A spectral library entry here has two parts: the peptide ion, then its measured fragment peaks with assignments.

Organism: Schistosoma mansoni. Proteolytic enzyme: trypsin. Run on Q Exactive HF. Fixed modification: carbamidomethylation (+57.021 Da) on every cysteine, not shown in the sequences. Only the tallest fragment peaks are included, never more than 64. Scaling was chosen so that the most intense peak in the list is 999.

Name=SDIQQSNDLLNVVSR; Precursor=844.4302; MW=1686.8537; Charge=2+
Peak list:
    120.081 ... 57
    128.111 ... 58
    129.066 ... 56
    129.102 ... 85
    136.075 ... 155
    147.112 ... 37
    154.001 ... 33
    167.092 ... 32
    170.563 ... 55
    175.119 ... 161 = y1
    181.957 ... 36
    186.123 ... 151 = internal-NV-CO
    200.138 ... 57
    201.123 ... 41 = internal-DI-CO
    201.175 ... 46
    203.066 ... 75 = b2
    214.118 ... 59 = internal-NV
    229.119 ... 37 = internal-DI
    238.222 ... 38
    240.098 ... 58
    242.150 ... 96 = internal-IQ
    259.150 ... 57
    262.151 ... 176 = y2
    270.143 ... 47
    272.642 ... 38
    292.527 ... 37
    303.367 ... 65
    308.106 ... 42
    310.174 ... 40
    316.150 ... 73 = b3
    361.220 ... 324 = y3
    393.459 ... 48
    399.905 ... 126
    399.946 ... 131
    399.973 ... 79
    400.000 ... 68
    407.146 ... 54
    444.210 ... 57 = b4
    460.288 ... 88 = y4
    536.706 ... 54
    538.189 ... 78
    543.269 ... 53
    550.243 ... 60
    574.332 ... 204 = y5
    687.414 ... 182 = y6
    800.497 ... 322 = y7
    915.524 ... 245 = y8
    1029.571 ... 299 = y9
    1116.598 ... 999 = y10
    1226.653 ... 100 = y11-H2O
    1227.638 ... 355 = y11-NH3
    1244.661 ... 482 = y11
    1599.650 ... 236
    1599.902 ... 333
    1600.090 ... 188
    1694.196 ... 110
    1734.795 ... 103
//
Reliability: 0.99

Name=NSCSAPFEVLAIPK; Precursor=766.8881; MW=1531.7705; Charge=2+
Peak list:
    129.102 ... 174 = y1-H2O
    130.086 ... 59 = y1-NH3
    133.043 ... 240 = immonium C(cam)
    147.113 ... 119 = y1
    157.060 ... 68
    157.133 ... 82
    174.087 ... 113 = a2
    185.128 ... 47
    199.107 ... 315
    202.081 ... 188 = b2
    204.134 ... 71
    217.133 ... 56
    226.155 ... 81 = y2-H2O
    227.102 ... 548
    230.059 ... 57
    244.165 ... 617 = y2
    245.128 ... 73
    248.069 ... 58
    253.093 ... 43
    291.165 ... 271
    301.096 ... 121 = internal-CSA-H2O
    317.091 ... 67
    319.107 ... 47 = internal-CSA
    340.124 ... 142
    344.102 ... 64 = b3-H2O
    345.086 ... 64 = b3-NH3
    357.249 ... 85 = y3
    362.111 ... 120 = b3
    374.170 ... 486 = internal-PFE
    399.779 ... 54
    404.250 ... 169
    428.288 ... 46 = y4
    431.135 ... 62 = b4-H2O
    445.208 ... 67 = internal-APFE
    473.239 ... 324 = internal-PFEV
    475.218 ... 57
    517.332 ... 140
    541.371 ... 71 = y5
    544.277 ... 77
    586.323 ... 247 = internal-PFEVL
    613.298 ... 48
    629.366 ... 120
    640.437 ... 43 = y6
    645.392 ... 90
    657.359 ... 999 = internal-PFEVLA
    674.861 ... 86
    716.427 ... 214
    726.381 ... 97
    728.398 ... 158
    742.449 ... 90
    770.443 ... 217
    787.466 ... 216
    820.476 ... 42
    874.497 ... 569
    916.550 ... 47 = y8
    945.466 ... 92
    975.546 ... 570
    1013.600 ... 799 = y9
    1084.638 ... 77 = y10
    1122.613 ... 805
    1171.672 ... 85 = y11
    1233.649 ... 47
    1251.654 ... 297
    1348.703 ... 116
//
Reliability: 0.99